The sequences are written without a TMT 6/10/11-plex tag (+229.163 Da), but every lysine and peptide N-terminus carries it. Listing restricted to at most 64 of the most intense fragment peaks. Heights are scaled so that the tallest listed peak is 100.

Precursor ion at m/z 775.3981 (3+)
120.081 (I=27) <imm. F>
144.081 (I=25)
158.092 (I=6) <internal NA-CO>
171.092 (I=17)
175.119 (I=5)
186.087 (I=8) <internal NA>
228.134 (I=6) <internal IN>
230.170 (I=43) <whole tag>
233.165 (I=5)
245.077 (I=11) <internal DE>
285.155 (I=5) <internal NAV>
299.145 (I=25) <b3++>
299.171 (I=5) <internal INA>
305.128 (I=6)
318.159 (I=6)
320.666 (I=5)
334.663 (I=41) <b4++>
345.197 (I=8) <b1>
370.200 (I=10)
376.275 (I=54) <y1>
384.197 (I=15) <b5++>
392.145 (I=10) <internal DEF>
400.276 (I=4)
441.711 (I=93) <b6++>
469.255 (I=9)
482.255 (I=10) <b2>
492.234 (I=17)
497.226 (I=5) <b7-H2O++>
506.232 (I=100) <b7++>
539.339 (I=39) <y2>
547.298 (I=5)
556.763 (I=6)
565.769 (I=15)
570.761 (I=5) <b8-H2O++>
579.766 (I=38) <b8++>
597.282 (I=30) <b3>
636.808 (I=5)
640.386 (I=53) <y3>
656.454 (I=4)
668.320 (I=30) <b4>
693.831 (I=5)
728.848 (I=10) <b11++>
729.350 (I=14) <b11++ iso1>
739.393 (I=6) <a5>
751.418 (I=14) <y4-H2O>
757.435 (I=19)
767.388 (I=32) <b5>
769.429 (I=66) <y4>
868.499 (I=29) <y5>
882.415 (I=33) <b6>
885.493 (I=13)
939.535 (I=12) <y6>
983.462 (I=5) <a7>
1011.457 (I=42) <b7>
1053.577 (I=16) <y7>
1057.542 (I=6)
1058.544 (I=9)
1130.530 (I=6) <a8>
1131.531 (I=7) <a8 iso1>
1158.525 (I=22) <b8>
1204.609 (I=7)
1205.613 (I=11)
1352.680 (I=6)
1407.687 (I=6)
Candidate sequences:
1. DHDAVDEFINAVETYK (prob. 0.99)
Calculated monoisotopic mass: 2323.1738 Da
Precursor mass error: -0.6 ppm
Intensity explained: 81%
Bonds covered: 15 of 15
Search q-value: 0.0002
Protein: Activity-regulated cytoskeleton associated protein 2 (Arc2, Q7JV70)
Precursor neutral mass: 2323.172 Da
Order not fixed by the main ion series: none

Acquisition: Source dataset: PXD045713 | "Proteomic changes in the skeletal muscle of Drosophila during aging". The sample was taken from Drosophila melanogaster. Recorded for this sample: run type: fraction series; strain: w1118; material: thorax (skeletal muscle), male; mixed conditions: age 1 week and 8 weeks; fraction: 10. The peptides come from proteins digested with trypsin. Instrument and fragmentation method: Orbitrap Fusion, HCD.